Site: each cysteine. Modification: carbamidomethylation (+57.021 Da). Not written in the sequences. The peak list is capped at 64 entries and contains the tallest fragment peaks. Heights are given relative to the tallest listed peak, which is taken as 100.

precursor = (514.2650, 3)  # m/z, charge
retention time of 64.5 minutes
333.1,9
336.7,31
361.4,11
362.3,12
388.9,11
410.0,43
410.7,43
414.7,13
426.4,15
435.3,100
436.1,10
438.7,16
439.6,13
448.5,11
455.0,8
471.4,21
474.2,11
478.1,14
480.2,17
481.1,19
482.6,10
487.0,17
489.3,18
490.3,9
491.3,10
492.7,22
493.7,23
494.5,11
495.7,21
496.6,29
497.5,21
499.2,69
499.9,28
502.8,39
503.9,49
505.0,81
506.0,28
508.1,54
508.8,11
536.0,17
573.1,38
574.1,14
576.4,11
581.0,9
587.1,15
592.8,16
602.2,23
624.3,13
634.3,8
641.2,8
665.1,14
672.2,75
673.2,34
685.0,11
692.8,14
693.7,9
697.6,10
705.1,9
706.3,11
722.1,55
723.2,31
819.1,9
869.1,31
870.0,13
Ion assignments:
m/z 388.9: y3
m/z 536.0: y4
m/z 665.1: y5
m/z 869.1: y7
m/z 435.3: y7++
m/z 573.1: b5
m/z 672.2: b6
m/z 336.7: b6++
m/z 410.0: b7++
m/z 438.7: b8++
m/z 502.8: b9++
m/z 697.6: b12++
m/z 722.1: y6 or y12++
m/z 508.1: prec-H2O+++
m/z 574.1: b5 M+1
m/z 673.2: b6 M+1
m/z 870.0: y7 M+1
Sequence: PVVYNVFGEFQNK - 99%
Mods: none; Chemical formula: C73H105N17O20; Calculated monoisotopic mass: 1539.7722 Da; Explained intensity: 40%; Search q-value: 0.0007; Order not fixed by the main ion series: P1-N5, Q11-N12

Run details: Protease: trypsin. Fragmented by CID. Expect fragment mass errors of up to 0.5 m/z.